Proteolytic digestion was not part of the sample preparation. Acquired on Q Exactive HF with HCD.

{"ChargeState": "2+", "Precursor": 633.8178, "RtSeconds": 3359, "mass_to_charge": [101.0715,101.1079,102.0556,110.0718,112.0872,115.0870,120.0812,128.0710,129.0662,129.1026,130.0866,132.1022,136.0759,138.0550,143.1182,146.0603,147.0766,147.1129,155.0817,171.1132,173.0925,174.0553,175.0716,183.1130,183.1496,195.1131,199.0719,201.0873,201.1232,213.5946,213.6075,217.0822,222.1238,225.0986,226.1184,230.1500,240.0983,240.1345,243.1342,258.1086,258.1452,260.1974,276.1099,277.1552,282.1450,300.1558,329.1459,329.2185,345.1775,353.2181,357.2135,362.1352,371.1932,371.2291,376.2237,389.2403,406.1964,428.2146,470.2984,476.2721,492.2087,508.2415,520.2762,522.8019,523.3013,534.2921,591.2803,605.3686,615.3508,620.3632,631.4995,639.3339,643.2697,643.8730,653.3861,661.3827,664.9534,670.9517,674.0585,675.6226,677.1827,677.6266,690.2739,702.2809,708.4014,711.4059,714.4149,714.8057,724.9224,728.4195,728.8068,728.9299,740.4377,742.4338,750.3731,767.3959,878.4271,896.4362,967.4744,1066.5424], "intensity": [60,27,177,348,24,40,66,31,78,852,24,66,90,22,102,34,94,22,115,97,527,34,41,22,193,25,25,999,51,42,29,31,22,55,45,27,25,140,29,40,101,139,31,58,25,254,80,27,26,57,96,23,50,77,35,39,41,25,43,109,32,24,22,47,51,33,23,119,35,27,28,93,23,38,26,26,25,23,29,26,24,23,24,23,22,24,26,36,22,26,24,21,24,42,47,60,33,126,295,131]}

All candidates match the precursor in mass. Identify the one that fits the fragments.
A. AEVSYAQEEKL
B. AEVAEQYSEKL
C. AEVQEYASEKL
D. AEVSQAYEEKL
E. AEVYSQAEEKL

B, AEVAEQYSEKL. Matches (b and y ions) = 7 for A, 12 for B, 9 for C, 7 for D and 7 for E.

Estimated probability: 0.99
Interpreted peaks:
imm(Q): 101.07
imm(K): 101.11
imm(E): 102.06
y1: 132.10
imm(Y): 136.08
a2: 173.09
b2: 201.09
y2: 260.20
b3-H2O: 282.15
b3: 300.16
AEQ internal: 329.15
SEK internal: 345.18
b4: 371.19
y3-H2O: 371.23
y3: 389.24
VAEQ internal: 428.21
y4: 476.27
AEQY internal: 492.21
YSEK internal: 508.24
y5: 639.33
y6-NH3: 750.37
y6: 767.40
y7-H2O: 878.43
y7: 896.44
y8: 967.47
y9: 1066.54